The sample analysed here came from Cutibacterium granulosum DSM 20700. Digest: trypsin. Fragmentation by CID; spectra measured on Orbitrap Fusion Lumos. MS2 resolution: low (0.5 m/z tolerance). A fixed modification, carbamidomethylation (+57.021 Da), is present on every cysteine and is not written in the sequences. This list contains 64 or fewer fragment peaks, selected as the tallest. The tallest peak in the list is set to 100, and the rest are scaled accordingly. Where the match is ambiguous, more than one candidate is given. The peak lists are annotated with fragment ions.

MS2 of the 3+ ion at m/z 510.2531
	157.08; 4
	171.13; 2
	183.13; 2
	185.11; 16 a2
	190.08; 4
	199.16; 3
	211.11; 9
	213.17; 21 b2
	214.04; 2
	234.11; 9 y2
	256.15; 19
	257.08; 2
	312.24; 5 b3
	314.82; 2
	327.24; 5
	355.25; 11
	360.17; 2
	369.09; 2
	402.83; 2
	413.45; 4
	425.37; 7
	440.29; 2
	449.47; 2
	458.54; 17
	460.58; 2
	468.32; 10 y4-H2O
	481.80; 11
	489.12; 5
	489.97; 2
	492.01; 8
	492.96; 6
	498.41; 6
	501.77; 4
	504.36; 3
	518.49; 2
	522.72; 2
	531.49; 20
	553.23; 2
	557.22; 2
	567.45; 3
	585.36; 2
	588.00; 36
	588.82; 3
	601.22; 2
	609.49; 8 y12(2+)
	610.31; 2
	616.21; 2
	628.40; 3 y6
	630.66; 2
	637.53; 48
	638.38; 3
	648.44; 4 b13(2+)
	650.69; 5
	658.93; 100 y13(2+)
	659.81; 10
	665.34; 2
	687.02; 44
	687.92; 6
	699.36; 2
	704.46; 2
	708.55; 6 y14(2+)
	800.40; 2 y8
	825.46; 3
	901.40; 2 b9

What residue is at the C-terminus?
Residue: lysine (K).

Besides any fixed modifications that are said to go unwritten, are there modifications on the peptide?
Yes, the peptide is modified: oxidation on M5.

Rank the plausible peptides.
IVVNM(ox)GVGDAAHDSK - 99%

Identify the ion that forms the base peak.
Peak at m/z 658.93, assigned y13(2+): the last 13 residues (VNMGVGDAAHDSK), charge 2+.

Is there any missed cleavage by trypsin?
Count: 0.

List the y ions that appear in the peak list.
y2, y6, y8, y12, y13 and y14.

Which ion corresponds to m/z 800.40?
The ion at m/z 800.40 is y8, corresponding to the last 8 residues (GDAAHDSK), charge 1+.